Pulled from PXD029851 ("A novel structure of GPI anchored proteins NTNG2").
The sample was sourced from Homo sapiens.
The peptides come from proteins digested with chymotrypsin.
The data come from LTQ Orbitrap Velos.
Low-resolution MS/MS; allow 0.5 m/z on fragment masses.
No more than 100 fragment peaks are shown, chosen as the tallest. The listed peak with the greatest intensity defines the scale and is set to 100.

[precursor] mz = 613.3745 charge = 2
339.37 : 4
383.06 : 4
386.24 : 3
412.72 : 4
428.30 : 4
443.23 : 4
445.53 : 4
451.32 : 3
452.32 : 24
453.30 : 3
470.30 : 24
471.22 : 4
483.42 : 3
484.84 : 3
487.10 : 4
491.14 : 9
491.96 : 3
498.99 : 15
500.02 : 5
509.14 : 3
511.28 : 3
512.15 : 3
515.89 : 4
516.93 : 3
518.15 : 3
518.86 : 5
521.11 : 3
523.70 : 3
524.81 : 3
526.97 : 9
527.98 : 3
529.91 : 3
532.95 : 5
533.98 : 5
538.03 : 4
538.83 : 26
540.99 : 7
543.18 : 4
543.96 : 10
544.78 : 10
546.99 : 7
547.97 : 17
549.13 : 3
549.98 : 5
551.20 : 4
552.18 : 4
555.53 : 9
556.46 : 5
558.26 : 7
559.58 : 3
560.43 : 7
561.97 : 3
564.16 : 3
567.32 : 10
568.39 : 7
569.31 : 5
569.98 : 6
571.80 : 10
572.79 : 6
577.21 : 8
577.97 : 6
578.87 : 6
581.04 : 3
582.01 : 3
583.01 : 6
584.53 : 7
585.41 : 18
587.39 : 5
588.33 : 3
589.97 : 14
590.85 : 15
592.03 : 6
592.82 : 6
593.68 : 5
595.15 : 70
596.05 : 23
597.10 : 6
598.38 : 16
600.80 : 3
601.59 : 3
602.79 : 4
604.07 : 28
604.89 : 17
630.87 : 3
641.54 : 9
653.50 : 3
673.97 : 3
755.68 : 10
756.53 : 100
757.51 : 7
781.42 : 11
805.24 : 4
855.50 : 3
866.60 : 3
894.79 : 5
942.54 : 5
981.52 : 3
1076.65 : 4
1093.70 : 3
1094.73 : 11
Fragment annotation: 445.53 (y4); 641.54 (y6 +PV); 756.53 (y7 +D); 855.50 (y8 +V); 942.54 (y9 +S); 470.30 (b5); 585.41 (b6 +D); 781.42 (b8 +PV); 1094.73 (b11 +LSI); 452.32 (b5-H2O); 567.32 (b6-H2O); 453.30 (b5-H2O isotope); 471.22 (b5 isotope); 757.51 (y7 isotope)
ID: GILSVDPVLSIL
Certainty: secure, 99%
Competing matches: none close
Error: +1.2 ppm
Matched intensity: 28%
Bond coverage: 6 of 11